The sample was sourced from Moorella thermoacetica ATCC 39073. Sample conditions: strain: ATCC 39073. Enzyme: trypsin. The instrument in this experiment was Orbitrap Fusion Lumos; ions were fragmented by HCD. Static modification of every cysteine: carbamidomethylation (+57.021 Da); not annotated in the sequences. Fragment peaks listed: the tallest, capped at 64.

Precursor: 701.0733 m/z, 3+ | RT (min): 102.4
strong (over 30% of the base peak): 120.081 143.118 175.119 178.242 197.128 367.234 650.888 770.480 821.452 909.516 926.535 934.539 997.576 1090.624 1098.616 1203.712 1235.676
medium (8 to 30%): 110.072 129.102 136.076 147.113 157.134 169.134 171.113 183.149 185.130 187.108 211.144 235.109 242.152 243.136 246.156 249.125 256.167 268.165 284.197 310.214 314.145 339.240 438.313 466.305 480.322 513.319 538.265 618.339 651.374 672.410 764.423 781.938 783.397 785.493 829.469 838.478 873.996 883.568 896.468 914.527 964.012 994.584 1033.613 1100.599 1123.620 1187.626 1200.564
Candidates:
1. LGLAALVEVHTAPELEVALR (secure)
Elemental formula: C95H161N25O28
Precursor mass error: +1.8 ppm
Share of listed intensity explained: 28%
Measured neutral mass: 2100.198 Da
Order taken from the database: L1-G2, V7-V9, E14-L19
What each peak is: immonium H at 110.072, a2 at 143.118, b2 at 171.113, y1 at 175.119, GLA internal at 242.152, LAA internal at 256.167, b3 at 284.197, y11++ at 618.339, y14++ at 781.938, y7 at 829.469, y15++ at 838.478, y16++ at 873.996, y17++ at 909.516, y8 at 926.535, y9 at 997.576, y10 at 1098.616, y11 at 1235.676